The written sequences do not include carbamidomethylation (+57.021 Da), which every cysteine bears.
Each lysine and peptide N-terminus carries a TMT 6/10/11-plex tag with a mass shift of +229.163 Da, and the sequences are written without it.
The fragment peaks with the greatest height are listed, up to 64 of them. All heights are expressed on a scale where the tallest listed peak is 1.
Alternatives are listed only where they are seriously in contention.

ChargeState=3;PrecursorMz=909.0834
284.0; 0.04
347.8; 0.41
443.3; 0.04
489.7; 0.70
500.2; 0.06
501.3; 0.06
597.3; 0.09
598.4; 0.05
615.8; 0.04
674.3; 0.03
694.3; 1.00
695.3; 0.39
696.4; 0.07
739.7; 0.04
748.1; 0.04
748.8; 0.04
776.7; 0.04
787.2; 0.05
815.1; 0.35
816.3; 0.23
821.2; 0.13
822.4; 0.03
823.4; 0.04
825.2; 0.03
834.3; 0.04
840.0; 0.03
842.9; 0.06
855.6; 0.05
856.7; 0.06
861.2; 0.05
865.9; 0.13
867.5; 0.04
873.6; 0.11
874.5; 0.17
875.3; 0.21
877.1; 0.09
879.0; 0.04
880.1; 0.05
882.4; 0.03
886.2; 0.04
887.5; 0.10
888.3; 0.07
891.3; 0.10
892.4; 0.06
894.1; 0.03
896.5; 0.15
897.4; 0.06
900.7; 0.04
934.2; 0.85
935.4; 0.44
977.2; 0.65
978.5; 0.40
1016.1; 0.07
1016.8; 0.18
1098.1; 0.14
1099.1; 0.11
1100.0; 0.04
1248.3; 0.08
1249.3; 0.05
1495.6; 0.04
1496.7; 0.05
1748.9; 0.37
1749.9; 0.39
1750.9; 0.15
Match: ACTSGDLPGCSCGPVPGEPPGPGNR 99%
Modified residues: only the fixed ones
Theoretical neutral mass: 2724.2257 Da
Precursor error: +1.0 ppm
Intensity explained: 63%
Precursor neutral mass: 2724.228 Da
Interpreted peaks:
284.0; 0.04 (?)
347.8; 0.41 (y7++)
443.3; 0.04 (?)
489.7; 0.70 (y10++)
500.2; 0.06 (y5)
501.3; 0.06 (?)
597.3; 0.09 (y6)
598.4; 0.05 (?)
615.8; 0.04 (y13++)
674.3; 0.03 (?)
694.3; 1.00 (y7)
695.3; 0.39 (y7 13C)
696.4; 0.07 (?)
739.7; 0.04 (?)
748.1; 0.04 (b12++)
748.8; 0.04 (?)
776.7; 0.04 (b13++)
787.2; 0.05 (?)
815.1; 0.35 (?)
816.3; 0.23 (?)
821.2; 0.13 (b6)
822.4; 0.03 (?)
823.4; 0.04 (y8)
825.2; 0.03 (b14++)
834.3; 0.04 (?)
840.0; 0.03 (?)
842.9; 0.06 (?)
855.6; 0.05 (?)
856.7; 0.06 (?)
861.2; 0.05 (?)
865.9; 0.13 (b15-H2O++)
867.5; 0.04 (?)
873.6; 0.11 (?)
874.5; 0.17 (?)
875.3; 0.21 (b15++)
877.1; 0.09 (?)
879.0; 0.04 (?)
880.1; 0.05 (?)
882.4; 0.03 (?)
886.2; 0.04 (?)
887.5; 0.10 (y18-H2O++)
888.3; 0.07 (?)
891.3; 0.10 (?)
892.4; 0.06 (?)
894.1; 0.03 (?)
896.5; 0.15 (y18++)
897.4; 0.06 (?)
900.7; 0.04 (?)
934.2; 0.85 (b7)
935.4; 0.44 (?)
977.2; 0.65 (y10)
978.5; 0.40 (?)
1016.1; 0.07 (?)
1016.8; 0.18 (b18++)
1098.1; 0.14 (?)
1099.1; 0.11 (?)
1100.0; 0.04 (?)
1248.3; 0.08 (b10)
1249.3; 0.05 (b10 13C)
1495.6; 0.04 (b12)
1496.7; 0.05 (b12 13C)
1748.9; 0.37 (b15)
1749.9; 0.39 (b15 13C)
1750.9; 0.15 (?)

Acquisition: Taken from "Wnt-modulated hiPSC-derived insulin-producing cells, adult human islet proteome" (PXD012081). Source organism: Homo sapiens. Sample details: run type: fraction series; material: hiPSC-derived pancreatic endocrine cells and adult pancreatic islets (mixed in TMT pool); extract: basic pH reversed-phase peptide fraction. Digestion was done with trypsin. Tandem mass spectra were obtained on Orbitrap Fusion by means of CID fragmentation. The fragment scans are low resolution (about ±0.5 m/z).